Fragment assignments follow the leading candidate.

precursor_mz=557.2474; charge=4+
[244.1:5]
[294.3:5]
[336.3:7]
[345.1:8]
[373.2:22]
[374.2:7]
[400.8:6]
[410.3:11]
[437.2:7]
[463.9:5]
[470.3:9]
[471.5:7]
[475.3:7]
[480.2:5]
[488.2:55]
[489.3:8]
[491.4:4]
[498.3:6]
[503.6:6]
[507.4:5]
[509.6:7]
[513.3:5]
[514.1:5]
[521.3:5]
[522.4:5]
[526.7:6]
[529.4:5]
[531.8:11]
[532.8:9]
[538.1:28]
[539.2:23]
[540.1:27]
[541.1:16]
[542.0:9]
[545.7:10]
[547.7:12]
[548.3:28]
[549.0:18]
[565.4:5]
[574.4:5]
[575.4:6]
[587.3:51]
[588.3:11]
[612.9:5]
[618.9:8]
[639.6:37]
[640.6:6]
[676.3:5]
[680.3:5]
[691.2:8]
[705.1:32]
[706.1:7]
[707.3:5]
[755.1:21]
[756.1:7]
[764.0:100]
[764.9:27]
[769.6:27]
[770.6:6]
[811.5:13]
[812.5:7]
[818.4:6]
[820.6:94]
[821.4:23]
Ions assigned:
| m/z | ion |
|---|---|
| 373.2 | y3 +PEK |
| 488.2 | y4 +D |
| 587.3 | y5 +V |
| 639.6 | y11(2+) |
| 705.1 | y12(2+) +M |
| 769.6 | y13(2+) +E |
| 345.1 | b6(2+) |
| 764.0 | b13(2+) |
| 820.6 | b14(2+) +I |
| 618.9 | b16(3+) +VD |
| 811.5 | b14-18(2+) |
| 470.3 | y4-18 or y12(3+) |
| 374.2 | y3 13C |
| 489.3 | y4 13C |
| 588.3 | y5 13C |
Plausible peptides:
1. STHM(+15.99)TDEMDKYGNIVDPEK (0.95)
PTMs: oxidation on M4 | Chemical formula: C92H144N24O36S2 | Theoretical neutral mass: 2224.9616 Da | Precursor error: -0.5 ppm | Bonds covered: 7 of 18 | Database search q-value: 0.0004 | Taxon: Butyrivibrio fibrisolvens

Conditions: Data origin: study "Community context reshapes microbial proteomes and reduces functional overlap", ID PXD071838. The protease here was trypsin. Fragmentation by CID. Fragments were measured at unit resolution, so match them within 0.5 m/z.